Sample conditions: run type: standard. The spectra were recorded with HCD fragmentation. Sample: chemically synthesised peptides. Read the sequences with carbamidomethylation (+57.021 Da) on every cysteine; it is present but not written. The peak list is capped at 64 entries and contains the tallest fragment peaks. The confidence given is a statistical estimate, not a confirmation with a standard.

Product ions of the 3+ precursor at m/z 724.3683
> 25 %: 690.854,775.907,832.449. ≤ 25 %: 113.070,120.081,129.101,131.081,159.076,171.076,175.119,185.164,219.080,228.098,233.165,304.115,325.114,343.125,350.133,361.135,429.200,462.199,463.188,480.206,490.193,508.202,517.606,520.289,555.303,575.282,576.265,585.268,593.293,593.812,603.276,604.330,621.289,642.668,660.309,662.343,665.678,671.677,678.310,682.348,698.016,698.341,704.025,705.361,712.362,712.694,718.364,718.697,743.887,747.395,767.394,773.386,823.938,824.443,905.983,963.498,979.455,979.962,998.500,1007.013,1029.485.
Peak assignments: {"y1": 175.12, "y9 2+": 593.81, "y10 2+": 662.34, "y11 2+": 690.85, "y12 2+": 747.40, "y13 2+": 775.91, "y14 2+": 832.45, "y15 2+": 905.98, "y16 2+": 963.50, "y16 3+": 642.67, "y17 2+": 1007.01, "y17 3+": 671.68, "y18 3+": 705.36, "b2": 159.08, "b4": 361.14, "b5": 508.20, "b6": 621.29, "b7": 678.31, "y11-NH3 2+": 682.35, "y13-NH3 2+": 767.39, "y14-NH3 2+": 823.94, "y17-NH3 2+": 998.50, "b3-H2O": 228.10, "b4-H2O": 343.13, "b5-H2O": 490.19, "b6-H2O": 603.28, "b8-H2O": 773.39, "a2": 131.08, "a5": 480.21, "a6": 593.29, "precursor-H2O 3+": 718.36, "precursor-NH3 3+": 718.70, "TSD internal": 304.12, "SDF internal": 350.13, "imm. F": 120.08, "y14-NH3 2+ isotope": 824.44}
Best candidate: GTSDFLGLGHFTTRYITER
Chance of being right: 99%
Modified residues: none; Elemental formula: C97H147N27O30; Calculated mass: 2170.0807 Da; Measured neutral mass: 2170.083 Da; Order not shown by the fragments: F11-E18